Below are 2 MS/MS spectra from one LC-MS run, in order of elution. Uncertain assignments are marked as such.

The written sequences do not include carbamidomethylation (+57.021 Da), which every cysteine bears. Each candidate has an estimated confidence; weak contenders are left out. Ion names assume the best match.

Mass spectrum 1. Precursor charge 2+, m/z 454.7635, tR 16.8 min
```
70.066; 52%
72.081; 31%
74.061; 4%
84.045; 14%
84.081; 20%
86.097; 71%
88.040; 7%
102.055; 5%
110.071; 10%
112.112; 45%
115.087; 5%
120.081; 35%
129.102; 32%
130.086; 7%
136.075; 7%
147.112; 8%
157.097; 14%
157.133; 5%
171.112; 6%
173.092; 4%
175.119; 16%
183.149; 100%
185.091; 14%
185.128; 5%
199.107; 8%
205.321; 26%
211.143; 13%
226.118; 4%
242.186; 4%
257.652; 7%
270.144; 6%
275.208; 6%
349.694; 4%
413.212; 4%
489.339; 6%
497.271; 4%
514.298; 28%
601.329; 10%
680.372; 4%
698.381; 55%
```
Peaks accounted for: no assignments
Top hit: no peptide assigned

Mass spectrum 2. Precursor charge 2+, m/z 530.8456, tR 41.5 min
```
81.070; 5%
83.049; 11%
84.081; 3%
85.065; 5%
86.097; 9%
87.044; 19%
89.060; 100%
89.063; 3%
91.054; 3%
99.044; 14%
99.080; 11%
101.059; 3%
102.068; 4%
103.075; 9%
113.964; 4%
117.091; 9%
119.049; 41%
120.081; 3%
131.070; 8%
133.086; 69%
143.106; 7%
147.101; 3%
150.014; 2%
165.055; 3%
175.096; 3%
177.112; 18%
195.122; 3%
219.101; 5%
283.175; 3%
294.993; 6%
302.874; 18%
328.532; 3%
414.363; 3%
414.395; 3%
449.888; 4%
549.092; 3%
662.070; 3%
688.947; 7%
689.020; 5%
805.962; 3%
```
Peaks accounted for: no assignments
Top hit: not identified

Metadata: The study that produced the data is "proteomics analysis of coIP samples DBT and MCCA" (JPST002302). The biological source of the sample is Mus musculus. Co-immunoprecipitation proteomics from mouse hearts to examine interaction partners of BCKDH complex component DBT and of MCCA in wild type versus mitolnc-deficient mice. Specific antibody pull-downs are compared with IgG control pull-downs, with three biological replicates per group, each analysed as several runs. The sample: genotype: wild type; treatment: IgG control pull-down. Proteins were subjected to digestion with trypsin. The measurements used Q Exactive as the mass spectrometer and HCD for fragmentation.